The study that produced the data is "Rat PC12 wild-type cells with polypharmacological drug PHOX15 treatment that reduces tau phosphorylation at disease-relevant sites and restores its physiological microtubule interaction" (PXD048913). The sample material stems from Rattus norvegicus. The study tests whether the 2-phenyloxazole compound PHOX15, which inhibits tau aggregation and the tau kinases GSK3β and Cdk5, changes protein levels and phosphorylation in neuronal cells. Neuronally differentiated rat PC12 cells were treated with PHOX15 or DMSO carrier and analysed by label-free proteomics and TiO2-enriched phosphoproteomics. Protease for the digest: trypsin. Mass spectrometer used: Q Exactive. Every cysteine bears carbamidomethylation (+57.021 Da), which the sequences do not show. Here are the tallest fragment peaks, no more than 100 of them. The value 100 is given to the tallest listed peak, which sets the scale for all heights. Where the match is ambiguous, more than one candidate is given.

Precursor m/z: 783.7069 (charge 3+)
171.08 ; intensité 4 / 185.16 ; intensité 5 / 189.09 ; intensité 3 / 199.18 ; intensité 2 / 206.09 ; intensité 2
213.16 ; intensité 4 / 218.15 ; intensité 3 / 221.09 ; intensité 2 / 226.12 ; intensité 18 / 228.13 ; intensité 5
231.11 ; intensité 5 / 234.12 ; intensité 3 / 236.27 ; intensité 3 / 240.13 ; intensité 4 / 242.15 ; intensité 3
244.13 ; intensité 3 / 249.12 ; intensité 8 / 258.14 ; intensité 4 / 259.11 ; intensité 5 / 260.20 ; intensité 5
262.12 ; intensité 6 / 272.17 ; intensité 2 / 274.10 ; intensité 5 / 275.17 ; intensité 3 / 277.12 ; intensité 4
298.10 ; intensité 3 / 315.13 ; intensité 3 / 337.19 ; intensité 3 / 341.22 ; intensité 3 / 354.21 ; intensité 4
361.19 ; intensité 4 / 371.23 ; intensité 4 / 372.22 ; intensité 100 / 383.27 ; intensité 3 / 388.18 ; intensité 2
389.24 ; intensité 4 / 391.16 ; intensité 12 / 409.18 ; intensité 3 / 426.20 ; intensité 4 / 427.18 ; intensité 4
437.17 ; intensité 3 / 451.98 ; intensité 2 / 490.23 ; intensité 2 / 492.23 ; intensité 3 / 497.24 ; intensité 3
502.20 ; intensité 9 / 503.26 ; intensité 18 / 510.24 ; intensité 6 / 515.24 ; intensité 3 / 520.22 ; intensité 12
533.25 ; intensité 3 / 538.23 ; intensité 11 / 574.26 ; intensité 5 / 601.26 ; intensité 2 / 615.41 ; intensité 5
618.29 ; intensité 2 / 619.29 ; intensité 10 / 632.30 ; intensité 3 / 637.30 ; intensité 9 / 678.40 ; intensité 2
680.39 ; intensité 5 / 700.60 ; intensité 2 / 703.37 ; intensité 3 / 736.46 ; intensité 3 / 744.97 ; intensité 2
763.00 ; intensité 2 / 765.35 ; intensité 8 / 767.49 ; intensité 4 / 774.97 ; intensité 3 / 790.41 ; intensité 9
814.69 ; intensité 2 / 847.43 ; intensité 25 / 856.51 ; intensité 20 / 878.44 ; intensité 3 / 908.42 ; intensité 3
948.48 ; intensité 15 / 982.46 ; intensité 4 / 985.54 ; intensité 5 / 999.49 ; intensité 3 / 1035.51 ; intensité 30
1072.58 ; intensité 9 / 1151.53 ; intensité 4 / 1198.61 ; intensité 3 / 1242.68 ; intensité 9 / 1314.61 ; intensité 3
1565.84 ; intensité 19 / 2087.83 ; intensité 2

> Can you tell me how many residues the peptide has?
Length: 21 residues.

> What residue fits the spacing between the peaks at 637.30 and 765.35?
The spacing comes out at 128.05. That corresponds to glutamine (Q), residue mass 128.06.

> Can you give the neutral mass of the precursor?
That works out to 2348.099 Da: (m/z − 1.00728) × 3.

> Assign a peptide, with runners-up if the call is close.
{"EFNFVQLSDAYSTGSSLMPQK": "99%"}

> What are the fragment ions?
171.08 int(ST-18); 189.09 int(ST); 226.12 int(PQ); 228.13 int(VQ); 234.12 int(FN-28); 242.15 int(QL); 249.12 a2; 258.14 y2-17; 259.11 b2-18; 262.12 int(FN); 274.10 int(SDA); 275.17 y2; 277.12 b2; 341.22 int(VQL); 354.21 y3-18; 361.19 int(NFV); 372.22 y3; 391.16 b3; 409.18 int(FNF); 503.26 y4; 520.22 b4-18; 538.23 b4; 619.29 b5-18; 637.30 b5; 703.37 y6; 765.35 b6; 790.41 y7; 847.43 y8; 878.44 b7; 948.48 y9; 1035.51 y10; 1151.53 b10; 1314.61 b11

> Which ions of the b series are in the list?
b2, b3, b4, b5, b6, b7, b10 and b11.

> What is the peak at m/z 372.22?
The ion observed at m/z 372.22 is y3. It represents the last 3 residues (PQK), charge 1+.